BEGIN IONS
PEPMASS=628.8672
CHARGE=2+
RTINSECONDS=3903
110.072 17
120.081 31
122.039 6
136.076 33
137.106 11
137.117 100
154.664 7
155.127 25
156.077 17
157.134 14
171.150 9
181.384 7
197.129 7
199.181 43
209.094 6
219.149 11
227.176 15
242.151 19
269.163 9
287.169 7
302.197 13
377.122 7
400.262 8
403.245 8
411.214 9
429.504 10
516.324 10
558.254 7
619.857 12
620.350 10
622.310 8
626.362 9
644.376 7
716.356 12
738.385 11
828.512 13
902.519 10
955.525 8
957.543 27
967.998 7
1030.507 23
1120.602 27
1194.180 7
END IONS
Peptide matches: {"K[+8.0142]YEAIQLTFK[+8.0142]": 0.99}
Mods: a heavy SILAC label on K1 and a heavy SILAC label on K10 | Calculated monoisotopic mass: 1255.7147 Da | Share of listed intensity explained: 52% | Organism: Homo sapiens | Order not shown by the fragments: A4-I5
Fragment annotation: imm F at 120.08, imm Y at 136.08, y(1)-18 at 137.12, y(1) at 155.13, y(2) at 302.20, y(3) at 403.25, b(3)-18 at 411.21, y(4) at 516.32, parent-18^2+ at 619.86, parent-17^2+ at 620.35, y(5)-18 at 626.36, y(5) at 644.38, y(7) at 828.51, b(8) at 955.53, y(8) at 957.54, y(9) at 1120.60

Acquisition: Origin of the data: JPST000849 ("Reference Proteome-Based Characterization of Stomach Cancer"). Organism: Homo sapiens. Experimental condition: strain: SNU-1; material: cells; health: stomach cancer; fraction: fraction 7. Digestion protease: trypsin. Instrument: Q Exactive; fragmentation: HCD.